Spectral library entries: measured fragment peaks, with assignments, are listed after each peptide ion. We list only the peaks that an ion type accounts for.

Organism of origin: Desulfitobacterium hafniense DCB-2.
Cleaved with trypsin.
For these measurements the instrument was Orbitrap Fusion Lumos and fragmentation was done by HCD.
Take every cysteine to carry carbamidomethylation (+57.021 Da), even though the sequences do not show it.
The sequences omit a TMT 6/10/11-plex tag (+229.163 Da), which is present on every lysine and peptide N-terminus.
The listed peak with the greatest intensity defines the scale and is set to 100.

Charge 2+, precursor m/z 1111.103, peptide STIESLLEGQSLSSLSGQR
175.120,16%(y1) 230.171,100%(cleaved tag) 289.209,10%(a1) 317.204,21%(b1) 418.252,56%(b2)
430.207,13%(y4-17) 503.342,19%(a3) 531.335,20%(b3) 660.381,37%(b4) 747.412,42%(b5)
832.501,15%(a6) 860.495,29%(b6) 934.496,15%(y9) 973.581,26%(b7) 1102.623,20%(b8)
1119.580,41%(y11) 1361.705,29%(y13) 1474.791,16%(y14) 1561.818,22%(y15) 1690.856,20%(y16)
Estimated probability: 0.99

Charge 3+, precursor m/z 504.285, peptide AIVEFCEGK
102.055,8%(immonium E) 120.081,49%(immonium F) 133.044,21%(immonium C(cam)) 217.153,2%(y2^2) 230.171,20%(cleaved tag)
262.087,5%(internal-CE-28) 272.670,1%(y3-18^2) 273.214,5%(a1) 290.082,4%(internal-CE) 301.209,23%(b1)
308.108,1%(internal-FC) 352.686,3%(y4-18^2) 361.691,1%(y4^2) 376.278,18%(y1) 386.299,9%(a2)
414.294,49%(b2) 433.300,76%(y2) 485.368,6%(a3) 513.363,51%(b3) 544.333,12%(y3-18)
562.343,51%(y3) 614.411,15%(a4) 642.406,100%(b4) 704.364,1%(y4-18) 705.350,2%(y4-17)
722.375,17%(y4) 761.480,8%(a5) 771.465,2%(b5-18) 789.476,15%(b5) 869.444,2%(y5)
Estimated probability: 0.99

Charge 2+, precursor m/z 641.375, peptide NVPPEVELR
102.055,3%(immonium E) 158.093,12%(y1-17) 175.120,44%(y1) 195.113,5%(internal-PP) 197.129,3%(internal-VP)
199.108,3%(internal-PE-28) 227.103,13%(internal-PE) 229.119,6%(internal-EV) 230.171,46%(cleaved tag) 271.177,12%(y2-17)
288.204,62%(y2) 316.220,22%(a1) 324.157,20%(internal-PPE) 326.172,7%(internal-PEV) 344.215,100%(b1)
415.289,46%(a2) 423.225,16%(internal-VPPE) 443.284,77%(b2) 455.215,8%(internal-PEVE) 516.316,22%(y4)
540.337,4%(b3) 552.268,22%(internal-PPEVE) 632.861,4%(precursor-17^2) 665.353,6%(internal-PPEVEL) 738.438,6%(a5)
742.412,15%(y6) 749.406,3%(b5-17) 766.433,32%(b5) 822.438,20%(y7-17) 839.465,83%(y7)
865.501,8%(b6) 938.533,16%(y8) 994.544,14%(b7)
Estimated probability: 0.99

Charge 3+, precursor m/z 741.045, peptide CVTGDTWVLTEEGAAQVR
158.093,10%(y1-17) 159.092,100%(immonium W) 175.119,46%(y1) 197.129,6%(internal-LT-18) 200.104,8%(internal-AQ)
203.103,7%(internal-TE-28) 215.140,5%(internal-LT) 230.171,46%(cleaved tag) 231.098,9%(internal-TE) 257.162,10%(y2-17)
274.188,12%(y2) 390.202,15%(b1) 402.247,7%(y3) 461.276,5%(a2) 473.285,12%(y4)
489.271,16%(b2) 544.322,7%(y5) 590.319,14%(b3) 601.344,43%(y6) 647.341,7%(b4)
712.376,5%(y7-18) 730.386,36%(y7) 762.368,72%(b5) 835.421,10%(a6) 841.417,5%(y8-18)
845.405,31%(b6-18) 859.429,25%(y8) 863.415,89%(b6) 960.476,42%(y9) 1021.500,20%(a7)
1031.485,7%(b7-18) 1049.495,37%(b7) 1055.550,7%(y10-18) 1073.561,32%(y10) 1148.564,14%(b8)
1172.629,8%(y11)
Estimated probability: 0.99